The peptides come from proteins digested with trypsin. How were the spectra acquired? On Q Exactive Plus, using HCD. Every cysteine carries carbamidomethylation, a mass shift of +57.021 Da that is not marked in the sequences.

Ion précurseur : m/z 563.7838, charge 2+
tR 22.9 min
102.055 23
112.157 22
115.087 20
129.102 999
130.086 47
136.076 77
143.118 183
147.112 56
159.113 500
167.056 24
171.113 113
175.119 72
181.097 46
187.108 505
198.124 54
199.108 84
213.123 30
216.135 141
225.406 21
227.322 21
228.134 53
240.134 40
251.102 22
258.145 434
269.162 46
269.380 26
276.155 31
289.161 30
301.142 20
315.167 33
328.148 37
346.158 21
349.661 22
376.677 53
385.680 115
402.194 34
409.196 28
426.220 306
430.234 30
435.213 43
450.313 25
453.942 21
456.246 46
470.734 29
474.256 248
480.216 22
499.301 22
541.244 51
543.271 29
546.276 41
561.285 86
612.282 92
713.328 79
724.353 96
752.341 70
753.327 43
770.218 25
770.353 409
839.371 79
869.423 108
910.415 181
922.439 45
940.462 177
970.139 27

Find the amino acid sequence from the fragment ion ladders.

At charge 2+, a precursor m/z of 563.7838 gives a neutral mass of 1125.553 Da.

y ladder, starting at 19.018 for water plus a proton, read from the C-terminus:
y1 175.119: +156.101 = R
y2 289.161: +114.042 = N
y3 426.220: +137.059 = H
y4 541.244: +115.024 = D
y5 612.282: +71.038 = A
y6 713.328: +101.046 = T
y7 770.353: +57.025 = G
y8 869.423: +99.070 = V
y9 940.462: +71.039 = A
Beyond the last y ion, up to the whole peptide (MH+): 186.10 = a gap, perhaps W, or S + V

b ions: N-terminus first, starting mass one proton (1.007):
b2 187.108: +186.101 = a gap, perhaps S + V
b3 258.145: +71.037 = A

From these steps alone: <186.101>AVGTADHNR.

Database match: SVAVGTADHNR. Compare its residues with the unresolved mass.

- SV: calculated 186.100, observed 186.101
Whole peptide: calculated 1125.553 Da, measured 1125.553.

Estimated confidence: 0.99
Explained peaks:
y1	175.119
y2	289.161
y3	426.220
y4	541.244
y5	612.282
y6	713.328
y7	770.353
y7²⁺	385.680
y8	869.423
y8²⁺	435.213
y9	940.462
y9²⁺	470.734
b2	187.108
b3	258.145
y3-NH3	409.196
y7-H2O	752.341
y7-NH3	753.327
y7-H2O²⁺	376.677
y9-H2O	922.439
b3-H2O	240.134
a2	159.113
internal VA-CO	143.118
internal VA	171.113
internal AVG	228.134